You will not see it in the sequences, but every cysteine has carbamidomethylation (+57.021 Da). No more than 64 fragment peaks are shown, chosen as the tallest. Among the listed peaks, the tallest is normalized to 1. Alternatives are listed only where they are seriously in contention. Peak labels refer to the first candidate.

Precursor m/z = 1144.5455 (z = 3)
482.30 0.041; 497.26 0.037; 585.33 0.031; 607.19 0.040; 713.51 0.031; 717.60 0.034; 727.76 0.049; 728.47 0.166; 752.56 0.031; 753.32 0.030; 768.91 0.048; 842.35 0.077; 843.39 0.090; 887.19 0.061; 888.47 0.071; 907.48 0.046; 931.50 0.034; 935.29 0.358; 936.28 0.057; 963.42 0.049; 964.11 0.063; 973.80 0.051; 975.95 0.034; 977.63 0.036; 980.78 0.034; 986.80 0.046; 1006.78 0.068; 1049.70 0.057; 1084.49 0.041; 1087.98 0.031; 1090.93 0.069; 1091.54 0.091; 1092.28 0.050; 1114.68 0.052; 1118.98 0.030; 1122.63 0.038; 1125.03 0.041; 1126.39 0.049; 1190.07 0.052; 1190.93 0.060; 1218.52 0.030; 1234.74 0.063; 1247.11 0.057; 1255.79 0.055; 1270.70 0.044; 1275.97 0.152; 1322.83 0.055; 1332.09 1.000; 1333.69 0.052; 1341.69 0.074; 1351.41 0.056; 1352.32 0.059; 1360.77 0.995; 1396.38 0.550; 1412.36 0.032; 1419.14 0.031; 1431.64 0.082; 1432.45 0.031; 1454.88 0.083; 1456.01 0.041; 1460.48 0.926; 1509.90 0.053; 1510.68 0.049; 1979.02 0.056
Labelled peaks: none made
Best candidate: unassigned
Neutral mass: 3430.615 Da

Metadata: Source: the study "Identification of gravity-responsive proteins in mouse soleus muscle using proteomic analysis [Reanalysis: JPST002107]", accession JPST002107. The sample under study is from Mus musculus. Soleus muscle proteins, apparently split into soluble and insoluble fractions, tryptic digestion, LC-MS/MS data-dependent acquisition on LTQ Orbitrap Elite; Mascot search against UniProt, 1% FDR; label-free quantification in Progenesis. Conditions of this sample: strain: C57BL/6J; material: soleus muscle; treatment: hypergravity. Cleavage enzyme: trypsin. Instrument used: LTQ Orbitrap Elite. Fragments were measured at unit resolution, so match them within 0.5 m/z.